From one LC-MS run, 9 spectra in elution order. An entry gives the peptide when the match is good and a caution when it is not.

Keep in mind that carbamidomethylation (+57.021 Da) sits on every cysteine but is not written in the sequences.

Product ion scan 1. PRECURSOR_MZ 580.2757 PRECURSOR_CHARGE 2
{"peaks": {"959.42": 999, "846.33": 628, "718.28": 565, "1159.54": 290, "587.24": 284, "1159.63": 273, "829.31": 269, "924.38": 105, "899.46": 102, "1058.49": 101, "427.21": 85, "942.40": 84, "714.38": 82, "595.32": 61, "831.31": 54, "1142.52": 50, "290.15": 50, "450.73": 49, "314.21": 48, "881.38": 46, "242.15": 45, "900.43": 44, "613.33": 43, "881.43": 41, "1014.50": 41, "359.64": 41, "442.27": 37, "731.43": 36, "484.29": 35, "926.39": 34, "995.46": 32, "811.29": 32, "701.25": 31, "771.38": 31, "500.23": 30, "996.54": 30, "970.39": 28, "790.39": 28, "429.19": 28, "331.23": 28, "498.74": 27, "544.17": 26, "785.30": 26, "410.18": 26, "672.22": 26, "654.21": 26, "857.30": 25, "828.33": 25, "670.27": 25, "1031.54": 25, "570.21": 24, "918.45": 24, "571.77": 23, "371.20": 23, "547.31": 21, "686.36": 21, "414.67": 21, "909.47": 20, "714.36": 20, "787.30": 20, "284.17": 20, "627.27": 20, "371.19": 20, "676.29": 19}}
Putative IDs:
#1 TVLQMCHDR (confidence 0.99)
Labelled peaks: 242.15 = int. LQ; 290.15 = y2; 314.21 = b3; 359.64 = y5++; 410.18 = y3-NH3; 414.67 = y6-H2O++; 427.21 = y3; 442.27 = b4; 544.17 = int. MCHD; 570.21 = y4-NH3; 587.24 = y4; 701.25 = y5-NH3; 718.28 = y5; 828.33 = y6-H2O; 829.31 = y6-NH3; 846.33 = y6; 942.40 = y7-NH3; 959.42 = y7; 1058.49 = y8; 1159.54 = precursor

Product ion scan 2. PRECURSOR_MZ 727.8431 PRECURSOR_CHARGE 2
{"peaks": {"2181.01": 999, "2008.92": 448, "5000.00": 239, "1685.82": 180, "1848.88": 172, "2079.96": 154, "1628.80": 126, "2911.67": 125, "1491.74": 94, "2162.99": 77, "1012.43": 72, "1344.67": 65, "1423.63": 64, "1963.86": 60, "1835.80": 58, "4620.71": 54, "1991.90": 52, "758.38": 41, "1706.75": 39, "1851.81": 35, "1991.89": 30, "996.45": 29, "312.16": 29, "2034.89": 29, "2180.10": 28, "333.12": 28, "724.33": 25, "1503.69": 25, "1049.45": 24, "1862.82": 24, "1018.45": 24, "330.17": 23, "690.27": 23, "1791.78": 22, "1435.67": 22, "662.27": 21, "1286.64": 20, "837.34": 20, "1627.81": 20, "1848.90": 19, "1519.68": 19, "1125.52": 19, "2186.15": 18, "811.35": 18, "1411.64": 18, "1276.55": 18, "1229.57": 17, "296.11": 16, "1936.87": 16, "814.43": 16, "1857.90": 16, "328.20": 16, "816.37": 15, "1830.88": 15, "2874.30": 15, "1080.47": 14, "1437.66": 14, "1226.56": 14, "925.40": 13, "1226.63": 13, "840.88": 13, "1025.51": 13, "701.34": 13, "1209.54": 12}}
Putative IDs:
#1 DITLSNSTADDFR (confidence 0.90)
Labelled peaks: 312.16 = b3-H2O; 330.17 = b3; 724.33 = y6; 811.35 = y7; 925.40 = y8; 1012.43 = y9; 1018.45 = b10; 1125.52 = y10; 1209.54 = y11-NH3; 1226.56 = y11
Probably mixed in: TACYGHFGRPEFPWEQAK, charge 3, m/z 727.67; its peaks: 333.12 = b3; 690.27 = b6; 758.38 = y6; 837.34 = b7; 1276.55 = b11; 1344.67 = y11; 1491.74 = y12; 1628.80 = y13; 1685.82 = y14; 1706.75 = b14; 1835.80 = b15; 1848.88 = y15; 1963.86 = b16; 2008.92 = y16; 2034.89 = b17; 2079.96 = y17

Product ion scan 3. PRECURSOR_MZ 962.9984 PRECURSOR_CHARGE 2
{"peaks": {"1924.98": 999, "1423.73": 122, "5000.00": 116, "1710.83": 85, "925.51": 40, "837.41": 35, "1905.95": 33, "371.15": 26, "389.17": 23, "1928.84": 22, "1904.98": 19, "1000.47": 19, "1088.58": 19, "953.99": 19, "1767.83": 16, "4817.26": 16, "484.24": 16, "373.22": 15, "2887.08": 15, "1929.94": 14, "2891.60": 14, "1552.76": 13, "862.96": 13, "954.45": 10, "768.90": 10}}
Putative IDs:
#1 (ac)-ASSTIPTHYPQLVDPTR (confidence 0.90)
Labelled peaks: 371.15 = b4-H2O; 373.22 = y3; 389.17 = b4; 484.24 = b5-H2O; 768.90 = y13++; 837.41 = b8; 862.96 = y15++; 925.51 = y8; 953.99 = precursor-H2O++; 1000.47 = b9; 1088.58 = y9; 1423.73 = y12; 1552.76 = b14; 1924.98 = precursor

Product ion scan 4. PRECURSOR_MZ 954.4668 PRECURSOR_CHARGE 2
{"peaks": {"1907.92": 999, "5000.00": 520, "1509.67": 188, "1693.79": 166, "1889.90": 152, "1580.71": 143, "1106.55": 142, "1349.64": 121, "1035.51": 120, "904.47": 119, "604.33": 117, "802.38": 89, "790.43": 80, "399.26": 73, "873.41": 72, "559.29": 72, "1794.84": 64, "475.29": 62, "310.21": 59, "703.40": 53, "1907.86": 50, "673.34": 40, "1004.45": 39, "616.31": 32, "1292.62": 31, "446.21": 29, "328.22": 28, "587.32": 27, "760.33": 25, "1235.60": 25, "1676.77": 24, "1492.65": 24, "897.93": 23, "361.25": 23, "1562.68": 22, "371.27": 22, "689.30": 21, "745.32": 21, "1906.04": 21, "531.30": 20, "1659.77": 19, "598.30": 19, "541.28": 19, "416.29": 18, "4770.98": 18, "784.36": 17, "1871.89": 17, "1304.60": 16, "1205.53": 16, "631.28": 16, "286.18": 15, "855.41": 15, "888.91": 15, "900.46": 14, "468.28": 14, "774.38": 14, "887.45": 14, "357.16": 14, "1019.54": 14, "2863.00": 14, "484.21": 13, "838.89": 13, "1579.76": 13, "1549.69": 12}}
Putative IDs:
#1 ITLACGGEAMNSVENLTK (confidence 0.50)
#2 LTLACGGEAMNSVENLTK (confidence 0.50)
Labelled peaks for the leading candidate: 286.18 = int. TLA; 310.21 = b3-H2O; 328.22 = b3; 361.25 = y3; 371.27 = a4; 399.26 = b4; 446.21 = int. TLAC; 475.29 = y4; 531.30 = a5; 541.28 = b5-H2O; 559.29 = b5; 598.30 = b6-H2O; 604.33 = y5; 616.31 = b6; 673.34 = b7; 703.40 = y6; 774.38 = a8; 784.36 = b8-H2O; 790.43 = y7; 802.38 = b8; 838.89 = y16-NH3++; 855.41 = b9-H2O; 873.41 = b9; 887.45 = y8-NH3; 888.91 = y17-H2O++; 897.93 = y17++; 904.47 = y8; 1004.45 = b10; 1035.51 = y9; 1106.55 = y10; 1205.53 = b12; 1235.60 = y11; 1292.62 = y12; 1304.60 = b13; 1349.64 = y13; 1492.65 = y14-NH3; 1509.67 = y14; 1580.71 = y15; 1676.77 = y16-NH3; 1693.79 = y16; 1794.84 = y17; 1907.92 = precursor

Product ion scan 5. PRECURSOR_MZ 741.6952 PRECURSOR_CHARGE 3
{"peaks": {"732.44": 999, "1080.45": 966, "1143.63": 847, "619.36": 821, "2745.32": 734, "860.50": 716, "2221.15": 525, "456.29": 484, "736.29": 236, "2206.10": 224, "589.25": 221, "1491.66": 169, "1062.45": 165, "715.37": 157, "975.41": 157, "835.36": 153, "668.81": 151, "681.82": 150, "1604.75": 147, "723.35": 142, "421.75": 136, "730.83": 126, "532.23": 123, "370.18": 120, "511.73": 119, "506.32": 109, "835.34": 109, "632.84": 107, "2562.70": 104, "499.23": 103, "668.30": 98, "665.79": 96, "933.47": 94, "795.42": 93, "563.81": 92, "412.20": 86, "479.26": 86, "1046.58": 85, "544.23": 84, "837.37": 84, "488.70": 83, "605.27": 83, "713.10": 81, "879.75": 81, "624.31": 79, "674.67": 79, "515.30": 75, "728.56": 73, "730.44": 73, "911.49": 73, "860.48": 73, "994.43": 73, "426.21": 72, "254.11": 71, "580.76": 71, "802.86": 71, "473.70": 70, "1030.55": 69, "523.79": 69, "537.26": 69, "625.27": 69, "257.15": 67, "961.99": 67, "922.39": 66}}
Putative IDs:
#1 CQFHYVSASPWQLYPALR (confidence 0.99)
Labelled peaks: 412.20 = int. PWQ; 456.29 = y4; 488.70 = b8-NH3++; 499.23 = int. SPWQ; 523.79 = y8++; 532.23 = b9-NH3++; 563.81 = y9-NH3++; 589.25 = b10++; 619.36 = y5; 732.44 = y6; 736.29 = b5; 802.86 = b13++; 835.36 = b6; 860.50 = y7; 922.39 = b7; 975.41 = b8-H2O; 1046.58 = y8; 1062.45 = b9-H2O; 1080.45 = b9; 1143.63 = y9; 1491.66 = b12; 1604.75 = b13

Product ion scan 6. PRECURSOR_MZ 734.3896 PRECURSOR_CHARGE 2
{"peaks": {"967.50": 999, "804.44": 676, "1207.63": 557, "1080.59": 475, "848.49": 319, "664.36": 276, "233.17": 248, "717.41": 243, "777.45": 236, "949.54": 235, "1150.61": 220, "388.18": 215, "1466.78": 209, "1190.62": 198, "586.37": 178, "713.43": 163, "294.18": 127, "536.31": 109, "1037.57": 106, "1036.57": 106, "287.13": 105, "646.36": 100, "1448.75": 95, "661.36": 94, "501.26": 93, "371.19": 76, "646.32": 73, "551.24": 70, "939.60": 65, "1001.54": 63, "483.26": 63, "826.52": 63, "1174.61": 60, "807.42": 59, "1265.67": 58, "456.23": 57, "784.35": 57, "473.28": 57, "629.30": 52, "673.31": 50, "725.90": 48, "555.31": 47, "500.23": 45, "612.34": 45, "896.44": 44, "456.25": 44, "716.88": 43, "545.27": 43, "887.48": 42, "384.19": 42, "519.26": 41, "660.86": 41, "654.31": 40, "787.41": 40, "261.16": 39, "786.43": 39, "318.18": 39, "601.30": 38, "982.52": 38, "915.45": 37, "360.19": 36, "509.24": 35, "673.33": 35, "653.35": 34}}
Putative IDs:
#1 TTNAIYSMLLNAR (confidence 0.99)
Labelled peaks: 287.13 = int. TNA; 388.18 = b4; 483.26 = b5-H2O; 501.26 = b5; 586.37 = y5; 646.32 = b6-H2O; 717.41 = y6; 786.43 = y7-H2O; 787.41 = y7-NH3; 804.44 = y7; 967.50 = y8; 1080.59 = y9; 1265.67 = y11

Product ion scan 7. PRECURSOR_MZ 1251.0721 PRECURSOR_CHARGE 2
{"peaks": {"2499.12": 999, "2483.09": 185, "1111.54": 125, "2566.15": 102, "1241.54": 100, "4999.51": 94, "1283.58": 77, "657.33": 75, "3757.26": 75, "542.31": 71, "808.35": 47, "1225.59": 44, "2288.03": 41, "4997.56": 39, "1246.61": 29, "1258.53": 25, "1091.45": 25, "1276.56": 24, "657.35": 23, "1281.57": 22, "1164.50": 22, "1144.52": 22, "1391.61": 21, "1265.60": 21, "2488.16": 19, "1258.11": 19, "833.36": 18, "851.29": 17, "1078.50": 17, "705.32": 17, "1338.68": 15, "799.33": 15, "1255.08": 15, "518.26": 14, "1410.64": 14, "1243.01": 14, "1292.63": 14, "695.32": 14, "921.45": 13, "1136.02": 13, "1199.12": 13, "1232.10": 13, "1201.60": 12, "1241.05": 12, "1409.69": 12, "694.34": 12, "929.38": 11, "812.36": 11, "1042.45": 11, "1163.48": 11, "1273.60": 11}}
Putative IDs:
#1 NVTFNEEDDVINPEDIDPNVGR (confidence 0.90)
Labelled peaks: 542.31 = y5; 657.33 = y6; 705.32 = b6; 1111.54 = y10; 1136.02 = y20-NH3++; 1144.52 = y20++; 1163.48 = b10; 1225.59 = y11; 1258.53 = b11-H2O; 1276.56 = b11; 1338.68 = y12; 2288.03 = y20

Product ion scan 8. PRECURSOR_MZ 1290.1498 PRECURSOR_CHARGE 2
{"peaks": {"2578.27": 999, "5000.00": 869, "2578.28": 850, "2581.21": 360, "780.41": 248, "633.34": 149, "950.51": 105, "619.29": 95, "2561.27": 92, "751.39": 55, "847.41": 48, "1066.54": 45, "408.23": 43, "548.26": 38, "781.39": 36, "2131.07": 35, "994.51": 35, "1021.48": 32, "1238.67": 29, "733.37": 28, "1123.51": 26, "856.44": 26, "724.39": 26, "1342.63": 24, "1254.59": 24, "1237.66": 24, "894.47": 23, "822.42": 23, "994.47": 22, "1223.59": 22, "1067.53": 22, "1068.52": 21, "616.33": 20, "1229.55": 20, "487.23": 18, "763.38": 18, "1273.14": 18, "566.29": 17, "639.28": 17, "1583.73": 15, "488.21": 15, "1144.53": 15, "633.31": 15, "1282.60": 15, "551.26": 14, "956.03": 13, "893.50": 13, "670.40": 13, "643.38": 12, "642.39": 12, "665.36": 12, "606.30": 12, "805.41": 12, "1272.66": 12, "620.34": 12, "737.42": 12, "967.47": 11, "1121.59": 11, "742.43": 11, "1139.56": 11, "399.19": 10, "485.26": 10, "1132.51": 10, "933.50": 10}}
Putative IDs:
#1 LDLTNLADDEELSSLGIFPQFNK (confidence 0.90)
Labelled peaks: 408.23 = y3; 633.34 = y5; 724.39 = b7-NH3; 763.38 = y6-NH3; 780.41 = y6; 856.44 = b8; 893.50 = y7; 933.50 = y8-NH3; 950.51 = y8; 1229.55 = b11; 1237.66 = y11; 1238.67 = y11 13C; 1342.63 = b12

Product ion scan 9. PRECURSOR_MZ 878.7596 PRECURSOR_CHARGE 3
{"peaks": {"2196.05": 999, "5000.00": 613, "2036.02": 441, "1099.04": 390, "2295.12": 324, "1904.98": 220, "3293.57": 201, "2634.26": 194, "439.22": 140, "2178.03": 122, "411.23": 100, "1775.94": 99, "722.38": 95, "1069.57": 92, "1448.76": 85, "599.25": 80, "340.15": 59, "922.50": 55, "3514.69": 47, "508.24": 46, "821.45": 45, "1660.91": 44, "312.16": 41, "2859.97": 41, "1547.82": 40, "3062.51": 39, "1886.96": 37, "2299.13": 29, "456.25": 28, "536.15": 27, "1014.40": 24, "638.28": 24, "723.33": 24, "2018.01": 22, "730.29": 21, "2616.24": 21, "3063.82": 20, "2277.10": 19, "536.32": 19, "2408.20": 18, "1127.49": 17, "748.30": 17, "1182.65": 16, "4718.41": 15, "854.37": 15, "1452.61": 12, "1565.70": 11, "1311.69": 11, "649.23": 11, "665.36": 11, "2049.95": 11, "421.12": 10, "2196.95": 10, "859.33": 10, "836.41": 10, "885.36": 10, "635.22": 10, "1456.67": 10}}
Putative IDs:
#1 (pyro)-QDIICMEDLVHEVFTVGENFKK (confidence 0.85)
#2 anything else (confidence 0.15)
Labelled peaks: 312.16 = a3; 340.15 = b3; 411.23 = y7++; 536.32 = y4; 665.36 = y5; 722.38 = y6; 821.45 = y7; 922.50 = y8; 1069.57 = y9; 1565.70 = b13; 2277.10 = y19-H2O; 2295.12 = y19; 2408.20 = y20; 2634.26 = precursor

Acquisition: This sample is of Adineta vaga origin. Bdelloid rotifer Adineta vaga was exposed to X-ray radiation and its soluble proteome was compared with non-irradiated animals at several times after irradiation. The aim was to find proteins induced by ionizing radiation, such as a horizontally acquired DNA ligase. Recorded for this sample: material: whole animal soluble protein extract. Proteolytic enzyme: trypsin. Instrument: timsTOF Pro.